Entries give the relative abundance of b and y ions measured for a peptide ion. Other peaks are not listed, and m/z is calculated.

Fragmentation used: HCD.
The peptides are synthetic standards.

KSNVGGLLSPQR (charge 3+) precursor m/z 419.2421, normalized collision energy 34
{175.119, 48} y(1)
{200.619, 34} y(3)²⁺
{216.134, 2} b(2)
{243.637, 3} b(5)²⁺
{244.135, 9} y(4)²⁺
{303.178, 14} y(2)
{330.177, 8} b(3)
{400.230, 89} y(3)
{428.748, 1} b(9)²⁺
{429.246, 7} b(4)
{486.267, 4} b(5)
{487.262, 100} y(4)
{543.289, 36} b(6)
{600.346, 36} y(5)
{656.373, 43} b(7)
{769.457, 6} b(8)
{770.452, 6} y(7)

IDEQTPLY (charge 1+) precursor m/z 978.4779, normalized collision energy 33
{182.081, 4} y(1)
{229.118, 27} b(2)
{295.165, 27} y(2)
{358.161, 24} b(3)
{392.218, 100} y(3)
{486.219, 16} b(4)
{493.266, 25} y(4)
{587.267, 24} b(5)
{684.320, 4} b(6)
{797.404, 2} b(7)

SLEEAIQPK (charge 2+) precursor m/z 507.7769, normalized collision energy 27
{147.113, 1} y(1)
{201.123, 65} b(2)
{244.166, 37} y(2)
{278.676, 2} y(5)²⁺
{330.166, 12} b(3)
{372.224, 21} y(3)
{407.719, 4} y(7)²⁺
{459.209, 5} b(4)
{464.261, 4} y(8)²⁺
{485.308, 15} y(4)
{530.246, 6} b(5)
{556.345, 30} y(5)
{643.330, 3} b(6)
{685.388, 46} y(6)
{814.430, 100} y(7)

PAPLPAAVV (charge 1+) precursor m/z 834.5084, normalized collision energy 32
{169.097, 31} b(2)
{217.155, 3} y(2)
{266.150, 38} b(3)
{288.192, 5} y(3)
{359.229, 2} y(4)
{379.234, 51} b(4)
{456.282, 100} y(5)
{476.287, 6} b(5)
{547.324, 10} b(6)
{569.366, 4} y(6)
{618.361, 21} b(7)
{666.419, 31} y(7)
{717.429, 12} b(8)
{737.456, 6} y(8)

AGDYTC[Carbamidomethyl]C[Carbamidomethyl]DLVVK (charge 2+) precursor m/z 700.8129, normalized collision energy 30
{129.066, 12} b(2)
{147.113, 27} y(1)
{244.093, 59} b(3)
{246.181, 30} y(2)
{345.250, 14} y(3)
{407.156, 6} b(4)
{447.215, 8} y(7)²⁺
{458.334, 12} y(4)
{497.738, 11} y(8)²⁺
{508.204, 8} b(5)
{573.361, 10} y(5)
{579.270, 11} y(9)²⁺
{733.391, 31} y(6)
{893.422, 82} y(7)
{943.292, 4} b(8)
{994.470, 100} y(8)
{1056.376, 5} b(9)
{1155.445, 4} b(10)
{1157.533, 17} y(9)
{1272.560, 4} y(10)
{1329.581, 2} y(11)

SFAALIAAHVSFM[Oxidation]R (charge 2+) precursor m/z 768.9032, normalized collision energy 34
{175.119, 25} y(1)
{235.108, 49} b(2)
{306.145, 100} b(3)
{377.182, 93} b(4)
{432.213, 4} y(7)²⁺
{467.732, 8} y(8)²⁺
{469.223, 5} y(3)
{490.266, 52} b(5)
{491.279, 4} b(10)²⁺
{524.274, 15} y(9)²⁺
{556.255, 21} y(4)
{580.816, 13} y(10)²⁺
{603.350, 15} b(6)
{616.334, 11} y(11)²⁺
{651.853, 13} y(12)²⁺
{655.323, 21} y(5)
{674.387, 6} b(7)
{745.424, 3} b(8)
{792.382, 32} y(6)
{863.419, 35} y(7)
{882.483, 4} b(9)
{934.456, 75} y(8)
{981.552, 3} b(10)
{1047.540, 40} y(9)
{1160.625, 17} y(10)
{1231.662, 9} y(11)
{1302.699, 7} y(12)